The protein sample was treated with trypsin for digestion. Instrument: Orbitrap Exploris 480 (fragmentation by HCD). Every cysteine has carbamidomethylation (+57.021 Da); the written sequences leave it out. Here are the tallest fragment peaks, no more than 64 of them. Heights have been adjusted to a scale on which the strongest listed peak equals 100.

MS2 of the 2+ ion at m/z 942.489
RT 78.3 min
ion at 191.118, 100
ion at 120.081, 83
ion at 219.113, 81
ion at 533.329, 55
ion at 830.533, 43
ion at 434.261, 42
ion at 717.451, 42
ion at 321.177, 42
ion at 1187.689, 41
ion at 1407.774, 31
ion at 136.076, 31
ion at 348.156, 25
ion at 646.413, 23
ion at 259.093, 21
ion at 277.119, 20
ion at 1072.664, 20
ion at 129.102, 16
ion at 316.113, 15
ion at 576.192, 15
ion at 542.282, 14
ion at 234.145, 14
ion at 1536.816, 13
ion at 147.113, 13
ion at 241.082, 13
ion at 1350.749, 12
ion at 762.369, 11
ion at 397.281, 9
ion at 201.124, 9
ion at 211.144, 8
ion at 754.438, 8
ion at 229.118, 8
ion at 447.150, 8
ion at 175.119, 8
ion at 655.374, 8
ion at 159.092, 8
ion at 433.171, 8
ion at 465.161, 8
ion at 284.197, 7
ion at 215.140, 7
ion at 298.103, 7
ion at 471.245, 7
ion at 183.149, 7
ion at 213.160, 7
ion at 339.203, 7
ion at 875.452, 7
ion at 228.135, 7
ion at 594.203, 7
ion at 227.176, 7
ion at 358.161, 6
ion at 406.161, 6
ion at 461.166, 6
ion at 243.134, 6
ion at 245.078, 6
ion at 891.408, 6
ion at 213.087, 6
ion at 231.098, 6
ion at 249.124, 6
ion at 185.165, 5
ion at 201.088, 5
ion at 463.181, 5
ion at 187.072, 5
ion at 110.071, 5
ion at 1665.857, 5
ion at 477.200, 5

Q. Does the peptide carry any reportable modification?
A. None.

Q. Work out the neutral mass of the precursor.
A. Neutral mass = 2 × (m/z − 1.00728) = 1882.963 Da.

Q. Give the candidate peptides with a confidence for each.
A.
- AFEEGYDEIIAIVLSSK - 99%

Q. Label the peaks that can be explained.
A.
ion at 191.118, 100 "a2+"
ion at 120.081, 83 "imm(F)"
ion at 219.113, 81 "b2+"
ion at 533.329, 55 "y5+"
ion at 830.533, 43 "y8+"
ion at 434.261, 42 "y4+"
ion at 717.451, 42 "y7+"
ion at 321.177, 42 "y3+"
ion at 1187.689, 41 "y11+"
ion at 1407.774, 31 "y13+"
ion at 136.076, 31 "imm(Y)"
ion at 348.156, 25 "b3+"
ion at 646.413, 23 "y6+"
ion at 259.093, 21 "int(EE)"
ion at 277.119, 20 "int(FE)"
ion at 1072.664, 20 "y10+"
ion at 129.102, 16 "y1-H2O+"
ion at 316.113, 15 "int(EEG)"
ion at 576.192, 15 "?"
ion at 542.282, 14 "?"
ion at 234.145, 14 "y2+"
ion at 1536.816, 13 "y14+"
ion at 147.113, 13 "y1+"
ion at 241.082, 13 "int(EE-H2O)"
ion at 1350.749, 12 "y12+"
ion at 762.369, 11 "?"
ion at 397.281, 9 "int(IAIV)"
ion at 201.124, 9 "int(LS)"
ion at 211.144, 8 "?"
ion at 754.438, 8 "?"
ion at 229.118, 8 "?"
ion at 447.150, 8 "?"
ion at 175.119, 8 "?"
ion at 655.374, 8 "?"
ion at 159.092, 8 "?"
ion at 433.171, 8 "?"
ion at 465.161, 8 "int(EGYD)"
ion at 284.197, 7 "int(AIV)"
ion at 215.140, 7 "int(EI-CO)"
ion at 298.103, 7 "int(EEG-H2O)"
ion at 471.245, 7 "int(DEII)"
ion at 183.149, 7 "?"
ion at 213.160, 7 "int(IV)"
ion at 339.203, 7 "?"
ion at 875.452, 7 "?"
ion at 228.135, 7 "?"
ion at 594.203, 7 "?"
ion at 227.176, 7 "int(II)"
ion at 358.161, 6 "int(DEI)"
ion at 406.161, 6 "int(FEE)"
ion at 461.166, 6 "?"
ion at 243.134, 6 "int(EI)"
ion at 245.078, 6 "int(DE)"
ion at 891.408, 6 "?"
ion at 213.087, 6 "?"
ion at 231.098, 6 "int(EE-CO)"
ion at 249.124, 6 "int(FE-CO)"
ion at 185.165, 5 "int(IV-CO)"
ion at 201.088, 5 "?"
ion at 463.181, 5 "int(FEEG)"
ion at 187.072, 5 "int(EG)"
ion at 110.071, 5 "?"
ion at 1665.857, 5 "y15+"
ion at 477.200, 5 "b4+"

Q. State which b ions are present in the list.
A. b2, b3 and b4.

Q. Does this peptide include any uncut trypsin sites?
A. No, none.

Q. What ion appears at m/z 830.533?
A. The annotation at m/z 830.533 is y8+, which stands for the last 8 residues (IAIVLSSK), charge 1+.

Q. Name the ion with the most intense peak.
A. You are looking at a2+ at m/z 191.118, which corresponds to the first 2 residues (AF), charge 1+, minus CO.